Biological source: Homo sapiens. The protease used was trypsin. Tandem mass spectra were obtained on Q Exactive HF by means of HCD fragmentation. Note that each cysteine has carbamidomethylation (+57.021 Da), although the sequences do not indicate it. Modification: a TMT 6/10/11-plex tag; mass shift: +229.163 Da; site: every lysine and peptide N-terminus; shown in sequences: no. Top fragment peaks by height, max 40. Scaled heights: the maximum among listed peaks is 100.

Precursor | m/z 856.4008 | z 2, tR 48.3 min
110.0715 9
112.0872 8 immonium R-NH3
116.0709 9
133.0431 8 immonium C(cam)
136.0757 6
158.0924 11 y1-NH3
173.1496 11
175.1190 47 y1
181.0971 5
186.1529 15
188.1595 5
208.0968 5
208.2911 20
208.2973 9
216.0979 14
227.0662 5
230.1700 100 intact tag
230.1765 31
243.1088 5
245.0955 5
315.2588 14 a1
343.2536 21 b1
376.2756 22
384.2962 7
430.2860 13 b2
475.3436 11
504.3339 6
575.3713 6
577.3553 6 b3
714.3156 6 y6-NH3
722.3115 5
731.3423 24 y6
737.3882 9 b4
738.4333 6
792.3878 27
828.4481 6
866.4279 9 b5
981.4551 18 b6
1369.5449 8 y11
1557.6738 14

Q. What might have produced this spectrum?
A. LSFCEDQNAQDR (firm)

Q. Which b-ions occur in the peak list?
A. b1, b2, b3, b4, b5 and b6.

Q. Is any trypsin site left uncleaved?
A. None.